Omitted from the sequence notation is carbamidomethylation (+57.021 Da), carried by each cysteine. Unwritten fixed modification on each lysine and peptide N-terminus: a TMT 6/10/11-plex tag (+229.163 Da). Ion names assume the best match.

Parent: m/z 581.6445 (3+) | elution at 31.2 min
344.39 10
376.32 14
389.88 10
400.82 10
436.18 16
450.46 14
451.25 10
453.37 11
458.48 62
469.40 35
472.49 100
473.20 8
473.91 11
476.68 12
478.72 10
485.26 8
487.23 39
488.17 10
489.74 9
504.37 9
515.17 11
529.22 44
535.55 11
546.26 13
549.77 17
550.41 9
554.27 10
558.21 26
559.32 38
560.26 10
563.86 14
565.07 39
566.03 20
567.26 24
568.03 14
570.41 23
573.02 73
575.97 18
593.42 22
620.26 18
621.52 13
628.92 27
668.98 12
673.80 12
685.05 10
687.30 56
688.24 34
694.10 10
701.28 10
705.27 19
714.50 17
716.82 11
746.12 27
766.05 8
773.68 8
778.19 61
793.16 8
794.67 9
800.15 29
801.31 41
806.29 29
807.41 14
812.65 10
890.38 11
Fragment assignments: 487.23 -> y4, 558.21 -> y5 +A, 687.30 -> y6 +E, 400.82 -> y7^2+ +L, 469.40 -> y8^2+ +H, 620.26 -> b3 +INY, 806.29 -> b4 +W, 472.49 -> b5^2+ +H, 529.22 -> b6^2+ +L, 593.42 -> b7^2+ +E, 628.92 -> b8^2+ +A, 488.17 -> y4 isotope, 807.41 -> b4 isotope
Candidate: INYWHLEAPSQR (confidence 99%)
Modified residues: only the fixed ones
Formula: C77[13C]4H120N21[15N]O21
Theoretical neutral mass: 1741.9103 Da
Error: +0.8 ppm
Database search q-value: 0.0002
From protein: Histone acetyltransferase KAT2B (Kat2b, Q9JHD1)
Protein positions: 237-248
Taxon: Mus musculus

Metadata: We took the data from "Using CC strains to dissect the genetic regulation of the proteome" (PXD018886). Species sampled: Mus musculus. Sample details: material: liver; strain: Collaborative Cross inbred strains (mixed); mixed: 10 Collaborative Cross mice of both sexes plus pooled reference channel. For digestion, trypsin was used. Instrument = Orbitrap Fusion Lumos; fragmentation = CID. Fragments were measured at unit resolution, so match them within 0.5 m/z.